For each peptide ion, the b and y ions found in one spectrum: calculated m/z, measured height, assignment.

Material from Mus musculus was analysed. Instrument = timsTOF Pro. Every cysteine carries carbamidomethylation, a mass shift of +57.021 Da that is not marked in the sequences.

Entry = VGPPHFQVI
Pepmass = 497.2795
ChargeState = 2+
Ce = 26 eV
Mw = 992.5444
#ProductMz | rel_int | Annotation
351.20 | 8 | b4
359.23 | 6 | y3
488.26 | 27 | b5
506.30 | 7 | y4
635.33 | 23 | b6
643.36 | 21 | y5
740.41 | 42 | y6
763.39 | 100 | b7
837.46 | 93 | y7
862.46 | 57 | b8
894.48 | 90 | y8
END

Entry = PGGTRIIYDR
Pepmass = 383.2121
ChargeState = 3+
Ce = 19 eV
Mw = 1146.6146
#ProductMz | rel_int | Annotation
340.19 | 28 | y5(2+)
348.21 | 28 | b7(2+)
429.75 | 21 | b8(2+)
453.21 | 17 | y3
468.77 | 21 | y7(2+)
469.25 | 11 | b5
487.26 | 25 | b9(2+)
497.28 | 27 | y8(2+)
525.79 | 100 | y9(2+)
566.29 | 17 | y4
582.34 | 30 | b6
679.38 | 12 | y5
695.42 | 15 | b7
END

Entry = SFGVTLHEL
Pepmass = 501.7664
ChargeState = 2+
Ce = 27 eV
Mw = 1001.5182
#ProductMz | rel_int | Annotation
391.20 | 6 | b4
398.20 | 36 | y3
492.25 | 5 | b5
511.29 | 10 | y4
612.34 | 46 | y5
711.40 | 22 | y6
742.39 | 4 | b7
768.43 | 100 | y7
871.43 | 5 | b8
915.49 | 8 | y8
END

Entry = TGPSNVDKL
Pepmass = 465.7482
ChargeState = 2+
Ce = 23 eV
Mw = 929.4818
#ProductMz | rel_int | Annotation
375.22 | 35 | y3
457.20 | 62 | b5
474.29 | 46 | y4
556.27 | 88 | b6
588.34 | 33 | y5
671.30 | 63 | b7
675.37 | 100 | y6
772.42 | 91 | y7
799.39 | 44 | b8
829.44 | 6 | y8
END

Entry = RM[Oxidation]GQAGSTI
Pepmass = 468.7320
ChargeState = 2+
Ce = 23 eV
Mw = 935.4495
#ProductMz | rel_int | Annotation
377.20 | 53 | y4
489.22 | 45 | b4
560.26 | 81 | b5
617.28 | 26 | b6
704.31 | 100 | b7
805.36 | 48 | b8
END

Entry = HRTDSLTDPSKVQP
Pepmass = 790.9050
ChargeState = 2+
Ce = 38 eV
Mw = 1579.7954
#ProductMz | rel_int | Annotation
510.24 | 48 | b4
655.38 | 100 | y6
710.36 | 61 | b6
770.40 | 18 | y7
871.45 | 74 | y8
926.43 | 74 | b8
END

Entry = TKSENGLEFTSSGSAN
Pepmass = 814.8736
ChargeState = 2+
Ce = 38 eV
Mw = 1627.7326
#ProductMz | rel_int | Annotation
348.15 | 54 | y4
435.18 | 100 | y5
446.22 | 52 | b4
522.22 | 64 | y6
560.27 | 62 | b5
617.29 | 26 | b6
623.26 | 64 | y7
730.37 | 78 | b7
770.33 | 79 | y8
859.42 | 73 | b8
899.37 | 39 | y9
1006.48 | 56 | b9
1012.46 | 76 | y10
END

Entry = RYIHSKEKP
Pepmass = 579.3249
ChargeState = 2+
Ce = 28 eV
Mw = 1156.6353
#ProductMz | rel_int | Annotation
373.21 | 23 | y3
433.26 | 100 | b3
501.30 | 20 | y4
570.31 | 66 | b4
588.34 | 68 | y5
657.35 | 29 | b5
725.39 | 9 | y6
785.44 | 100 | b6
914.48 | 97 | b7
1001.54 | 10 | y8
1042.58 | 22 | b8
END

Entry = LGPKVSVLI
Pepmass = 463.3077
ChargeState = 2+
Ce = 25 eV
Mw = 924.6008
#ProductMz | rel_int | Annotation
396.26 | 17 | b4
495.33 | 14 | b5
582.36 | 14 | b6
681.43 | 100 | b7
755.50 | 9 | y7
794.51 | 28 | b8
812.52 | 14 | y8
END

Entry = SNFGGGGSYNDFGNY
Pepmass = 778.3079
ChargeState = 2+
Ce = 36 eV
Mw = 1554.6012
#ProductMz | rel_int | Annotation
296.12 | 80 | y2
349.15 | 90 | b3
406.17 | 100 | b4
463.19 | 97 | b5
500.21 | 30 | y4
520.22 | 56 | b6
577.24 | 84 | b7
615.24 | 53 | y5
664.27 | 46 | b8
729.28 | 51 | y6
827.33 | 80 | b9
892.35 | 80 | y7
979.38 | 73 | y8
1056.40 | 44 | b11
1093.42 | 96 | y10
END